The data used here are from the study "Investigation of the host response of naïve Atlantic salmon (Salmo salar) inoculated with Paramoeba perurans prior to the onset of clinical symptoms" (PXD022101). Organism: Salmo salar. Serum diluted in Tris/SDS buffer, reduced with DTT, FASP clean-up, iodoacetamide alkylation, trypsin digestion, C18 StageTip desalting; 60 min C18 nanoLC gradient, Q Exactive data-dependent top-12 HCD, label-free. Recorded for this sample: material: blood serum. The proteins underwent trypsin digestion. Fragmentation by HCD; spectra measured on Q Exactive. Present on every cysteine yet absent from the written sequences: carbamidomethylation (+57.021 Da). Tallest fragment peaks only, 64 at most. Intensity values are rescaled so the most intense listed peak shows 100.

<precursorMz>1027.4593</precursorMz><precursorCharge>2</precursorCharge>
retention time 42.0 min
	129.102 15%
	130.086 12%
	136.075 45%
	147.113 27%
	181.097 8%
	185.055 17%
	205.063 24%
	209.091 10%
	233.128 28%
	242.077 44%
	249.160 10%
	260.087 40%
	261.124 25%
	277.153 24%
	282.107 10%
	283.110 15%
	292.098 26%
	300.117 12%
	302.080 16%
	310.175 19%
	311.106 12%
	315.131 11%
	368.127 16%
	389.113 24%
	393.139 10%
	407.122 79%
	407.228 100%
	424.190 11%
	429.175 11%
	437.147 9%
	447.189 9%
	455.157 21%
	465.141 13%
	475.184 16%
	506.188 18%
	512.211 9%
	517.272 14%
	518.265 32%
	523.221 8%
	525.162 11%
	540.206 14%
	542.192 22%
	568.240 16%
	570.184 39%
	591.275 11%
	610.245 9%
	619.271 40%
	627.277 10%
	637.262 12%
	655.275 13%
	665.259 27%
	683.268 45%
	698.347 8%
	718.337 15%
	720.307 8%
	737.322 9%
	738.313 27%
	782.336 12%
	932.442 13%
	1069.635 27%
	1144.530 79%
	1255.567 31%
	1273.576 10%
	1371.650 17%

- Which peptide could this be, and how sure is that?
  DSGM[+15.9949]YLVQPDSFYQPYK
Probability: 99%

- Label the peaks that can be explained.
  407.228	y3
1144.530	y9
407.122	b4
136.075	imm(Y)
683.268	b6
242.077	b3-18
619.271	b6-64
260.087	b3
570.184	b5
518.265	y4-17
1255.567	y10-17
233.128	internal-PY-28
665.259	b6-18
147.113	y1
292.098	internal-SGM[+15.9949]
261.124	internal-PY
205.063	internal-GM[+15.9949]
277.153	internal-YL
389.113	b4-18
542.192	a5
455.157	internal-SGM[+15.9949]Y
310.175	y2
506.188	b5-64
185.055	b2-18
1371.650	y11
368.127	internal-GM[+15.9949]Y
129.102	y1-18
718.337	b7-64
283.110	internal-M[+15.9949]Y-28
517.272	y4-18
655.275	a6
932.442	y7
782.336	b7
311.106	internal-M[+15.9949]Y
300.117	internal-PDS
130.086	y1-17
424.190	internal-M[+15.9949]YL
282.107	internal-PDS-18
249.160	internal-YL-28
447.189	internal-PDSF
610.245	internal-PDSFY
698.347	y5

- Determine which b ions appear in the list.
  b3, b4, b5, b6 and b7.

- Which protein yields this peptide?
  Fibrinogen beta chain (LOC106578170, A0A1S3NAJ7), residues 247 to 263 (not unique: other genes encoding it, 1).

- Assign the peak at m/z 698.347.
  At m/z 698.347 the ion is y5, which denotes the last 5 residues (YQPYK), charge 1+.